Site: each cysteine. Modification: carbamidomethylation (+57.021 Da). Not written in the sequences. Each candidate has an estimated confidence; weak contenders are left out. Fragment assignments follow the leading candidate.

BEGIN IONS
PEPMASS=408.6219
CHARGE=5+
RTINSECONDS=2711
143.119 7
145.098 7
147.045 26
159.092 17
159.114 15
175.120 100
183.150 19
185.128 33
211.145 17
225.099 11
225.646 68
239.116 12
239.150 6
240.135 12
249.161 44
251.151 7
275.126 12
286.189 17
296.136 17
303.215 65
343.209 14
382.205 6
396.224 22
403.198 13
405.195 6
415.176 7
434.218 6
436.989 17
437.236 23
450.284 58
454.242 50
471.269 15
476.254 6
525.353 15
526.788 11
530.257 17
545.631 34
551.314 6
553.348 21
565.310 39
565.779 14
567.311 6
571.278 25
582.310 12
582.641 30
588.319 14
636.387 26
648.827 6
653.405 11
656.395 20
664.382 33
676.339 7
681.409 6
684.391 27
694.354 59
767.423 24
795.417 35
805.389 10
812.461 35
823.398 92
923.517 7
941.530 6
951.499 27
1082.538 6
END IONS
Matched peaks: y1 175.120 | y2 303.215 | y3 450.284 | y3++ 225.646 | y4 565.310 | y5 694.354 | y6 823.398 | y7 951.499 | y7++ 476.254 | y8 1082.538 | y13+++ 545.631 | y14+++ 588.319 | b13++ 795.417 | y2-NH3 286.189 | y5-H2O 676.339 | y6-H2O 805.389 | y6-H2O++ 403.198 | a2 249.161 | internal PL-CO 183.150 | internal PL 211.145 | internal SVR 343.209 | internal QSVR 471.269
Rank 1: YLQSVRPLMKEEDFKR (confident, 99%)
PTMs: none | Molecular formula: C91H147N25O26S | Calculated monoisotopic mass: 2038.0670 Da | Precursor mass error: +3.0 ppm | Share of listed intensity explained: 53% | Organism: Homo sapiens | Precursor neutral mass: 2038.073 Da | Order not fixed by the main ion series: Y1-L2, S4-L8

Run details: The sample material stems from Homo sapiens. Experimental condition: material: cultured colon cancer cells; method: Q Exactive LC-MS/MS. Digested with trypsin. For these spectra the fragmentation method was HCD.